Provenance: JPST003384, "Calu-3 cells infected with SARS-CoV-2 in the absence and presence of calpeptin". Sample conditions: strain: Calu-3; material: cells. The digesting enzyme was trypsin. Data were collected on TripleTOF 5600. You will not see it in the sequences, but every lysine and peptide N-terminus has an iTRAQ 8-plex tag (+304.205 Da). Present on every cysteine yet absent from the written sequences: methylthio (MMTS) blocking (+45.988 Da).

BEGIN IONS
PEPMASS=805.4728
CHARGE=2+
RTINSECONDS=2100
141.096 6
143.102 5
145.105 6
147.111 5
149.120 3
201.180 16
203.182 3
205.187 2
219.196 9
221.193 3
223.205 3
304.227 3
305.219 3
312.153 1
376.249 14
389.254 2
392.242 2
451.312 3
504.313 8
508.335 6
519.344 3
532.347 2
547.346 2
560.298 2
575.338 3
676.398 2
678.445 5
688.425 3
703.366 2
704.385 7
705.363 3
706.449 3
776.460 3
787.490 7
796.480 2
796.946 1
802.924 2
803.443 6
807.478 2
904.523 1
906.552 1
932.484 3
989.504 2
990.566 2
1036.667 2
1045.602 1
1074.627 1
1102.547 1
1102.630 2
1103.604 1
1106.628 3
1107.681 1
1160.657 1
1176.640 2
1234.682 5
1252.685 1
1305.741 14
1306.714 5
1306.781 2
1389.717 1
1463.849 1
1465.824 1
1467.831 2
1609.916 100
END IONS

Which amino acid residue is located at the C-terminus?
K, lysine.

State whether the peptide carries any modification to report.
Negative.

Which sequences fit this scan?
AQAEVEGLGK - 0.99

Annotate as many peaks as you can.
p = 1609.916 | b1 = 376.249 | b2 = 504.313 | b4 = 704.385 | y2 = 508.335 | b5 = 803.443 | y9 = 1234.682 | y4 = 678.445 | b6 = 932.484 | y1 = 451.312 | y8 = 1106.628 | b3 = 575.338 | p-H2O 2+ = 796.480 | y5 = 807.478 | b7 = 989.504 | a3 = 547.346 | p-NH3 2+ = 796.946 | y6 = 906.552

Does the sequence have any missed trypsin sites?
No missed sites.

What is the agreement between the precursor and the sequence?
Referenced to the computed m/z of 805.4721, the error is +0.9 ppm.

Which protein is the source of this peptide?
Plectin (PLEC, Q15149), residues 1166 to 1175.

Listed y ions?
y1, y2, y4, y5, y6, y8 and y9.